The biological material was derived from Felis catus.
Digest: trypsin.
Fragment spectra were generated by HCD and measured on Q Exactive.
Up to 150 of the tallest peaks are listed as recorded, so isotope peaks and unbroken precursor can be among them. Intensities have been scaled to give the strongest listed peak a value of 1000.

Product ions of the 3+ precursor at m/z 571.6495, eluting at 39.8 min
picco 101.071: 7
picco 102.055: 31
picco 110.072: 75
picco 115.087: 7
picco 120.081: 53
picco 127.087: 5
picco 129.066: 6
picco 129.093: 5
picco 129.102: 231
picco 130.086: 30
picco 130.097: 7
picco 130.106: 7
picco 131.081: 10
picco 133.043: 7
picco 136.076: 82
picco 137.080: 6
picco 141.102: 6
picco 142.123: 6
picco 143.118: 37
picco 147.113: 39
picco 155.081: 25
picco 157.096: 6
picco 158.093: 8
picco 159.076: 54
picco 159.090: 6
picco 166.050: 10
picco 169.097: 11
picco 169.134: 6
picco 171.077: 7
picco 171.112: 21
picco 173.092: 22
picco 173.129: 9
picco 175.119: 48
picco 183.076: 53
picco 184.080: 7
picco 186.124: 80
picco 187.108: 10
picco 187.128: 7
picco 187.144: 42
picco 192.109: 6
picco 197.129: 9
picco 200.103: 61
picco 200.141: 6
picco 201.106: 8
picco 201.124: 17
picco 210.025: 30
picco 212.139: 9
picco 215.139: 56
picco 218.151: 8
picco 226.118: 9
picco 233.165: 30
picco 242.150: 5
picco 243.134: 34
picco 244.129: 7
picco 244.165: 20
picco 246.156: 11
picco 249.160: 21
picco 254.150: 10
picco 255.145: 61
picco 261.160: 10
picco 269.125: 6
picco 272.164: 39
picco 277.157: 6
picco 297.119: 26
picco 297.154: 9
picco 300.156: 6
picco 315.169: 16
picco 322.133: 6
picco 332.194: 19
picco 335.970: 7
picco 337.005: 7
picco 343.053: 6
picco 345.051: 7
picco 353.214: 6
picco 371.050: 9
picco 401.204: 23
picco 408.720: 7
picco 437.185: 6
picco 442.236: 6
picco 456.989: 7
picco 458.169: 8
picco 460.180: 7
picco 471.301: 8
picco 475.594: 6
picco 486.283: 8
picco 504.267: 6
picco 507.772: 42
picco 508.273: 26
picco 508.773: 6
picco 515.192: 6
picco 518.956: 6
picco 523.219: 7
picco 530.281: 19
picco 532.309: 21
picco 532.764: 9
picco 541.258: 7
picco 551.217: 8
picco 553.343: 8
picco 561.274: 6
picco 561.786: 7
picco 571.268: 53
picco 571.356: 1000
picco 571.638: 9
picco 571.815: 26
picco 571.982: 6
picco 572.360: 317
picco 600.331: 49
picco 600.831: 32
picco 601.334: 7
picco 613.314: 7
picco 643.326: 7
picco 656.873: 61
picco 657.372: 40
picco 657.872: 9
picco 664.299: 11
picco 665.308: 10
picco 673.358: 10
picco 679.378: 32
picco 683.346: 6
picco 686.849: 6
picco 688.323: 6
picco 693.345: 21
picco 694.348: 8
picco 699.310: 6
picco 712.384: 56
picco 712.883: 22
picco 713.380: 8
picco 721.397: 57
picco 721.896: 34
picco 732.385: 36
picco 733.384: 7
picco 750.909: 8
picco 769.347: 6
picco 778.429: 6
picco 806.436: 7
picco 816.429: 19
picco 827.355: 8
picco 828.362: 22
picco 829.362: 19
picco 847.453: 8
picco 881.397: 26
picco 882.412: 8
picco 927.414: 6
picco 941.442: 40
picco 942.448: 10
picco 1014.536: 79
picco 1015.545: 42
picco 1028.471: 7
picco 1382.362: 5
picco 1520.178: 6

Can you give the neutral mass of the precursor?
1711.927 Da, obtained as 3 × (m/z − 1.00728).

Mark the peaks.
immonium E at 102.06, immonium H at 110.07, immonium F at 120.08, y1-H2O at 129.10, y1-NH3 at 130.09, y1-H2O 13C at 130.11, a2 at 131.08, y1 at 147.11, b2 at 159.08, y2-H2O at 200.14, y2-NH3 at 201.12, y2 at 218.15, a3 at 244.17, b3-H2O at 254.15, b3 at 272.16, GIE internal at 300.16, y3-NH3 at 315.17, y3 at 332.19, b4 at 401.20, y7^2 at 408.72, y9^2 at 507.77, y9^2 13C at 508.27, y9^2 13C2 at 508.77, y5 at 532.31, y11^2 at 600.33, y11^2 13C at 600.83, y11^2 13C2 at 601.33, y12^2 at 656.87, y12^2 13C at 657.37, y12^2 13C2 at 657.87, y6 at 679.38, y13-H2O^2 at 712.38, y13-H2O^2 13C at 712.88, y13-H2O^2 13C2 at 713.38, y13^2 at 721.40, y13^2 13C at 721.90, y7 at 816.43, y9 at 1014.54, y9 13C at 1015.55

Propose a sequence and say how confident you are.
TGIELGKPTHFTVNAK 99%